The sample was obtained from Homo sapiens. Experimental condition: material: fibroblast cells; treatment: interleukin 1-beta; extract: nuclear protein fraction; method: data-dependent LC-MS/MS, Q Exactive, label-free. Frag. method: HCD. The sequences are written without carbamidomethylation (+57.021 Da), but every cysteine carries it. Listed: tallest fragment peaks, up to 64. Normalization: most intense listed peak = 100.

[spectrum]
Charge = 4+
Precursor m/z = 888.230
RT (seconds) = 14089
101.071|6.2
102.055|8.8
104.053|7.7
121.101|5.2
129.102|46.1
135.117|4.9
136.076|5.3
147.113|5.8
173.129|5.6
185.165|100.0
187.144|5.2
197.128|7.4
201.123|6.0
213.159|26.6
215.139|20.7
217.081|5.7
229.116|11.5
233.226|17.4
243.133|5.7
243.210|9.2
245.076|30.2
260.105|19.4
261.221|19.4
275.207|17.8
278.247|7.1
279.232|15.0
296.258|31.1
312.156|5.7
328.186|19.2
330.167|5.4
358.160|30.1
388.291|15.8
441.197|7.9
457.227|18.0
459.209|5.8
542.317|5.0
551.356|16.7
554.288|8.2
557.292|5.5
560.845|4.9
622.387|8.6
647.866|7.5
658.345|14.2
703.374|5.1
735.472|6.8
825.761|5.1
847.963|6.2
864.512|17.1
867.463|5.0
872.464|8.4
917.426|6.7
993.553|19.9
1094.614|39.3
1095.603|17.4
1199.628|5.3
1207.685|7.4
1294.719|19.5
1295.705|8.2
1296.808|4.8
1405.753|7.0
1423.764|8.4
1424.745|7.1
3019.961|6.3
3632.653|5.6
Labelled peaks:
102.055 immonium E
104.053 immonium M
129.102 y1-H2O
136.076 immonium Y
147.113 y1
275.207 y2
312.156 int. IES-H2O
328.186 int. VLD
330.167 int. IES
358.160 int. LDE
388.291 y3
457.227 int. VLDE
459.209 int. DELT
542.317 b14+++
551.356 y4
622.387 y5
647.866 y11++
703.374 y12-H2O++
735.472 y6
864.512 y7
993.553 y8
1094.614 y9
1207.685 y10
1294.719 y11
1405.753 y12-H2O
1423.764 y12
Candidate peptides:
- RRVLDELTLTKADLEMQ[+0.9840]IESLTEELAYLKK	low, 60%
- RRVLDELTLTKADLEMQIESLTEELAYLKK isolated at M+1	very low, 25%
The extra dalton could be deamidation or an isotope peak.
Protein: Keratin, type I cytoskeletal 10 (KRT10, P13645)
Location: 256-285
Measured neutral mass: 3548.891 Da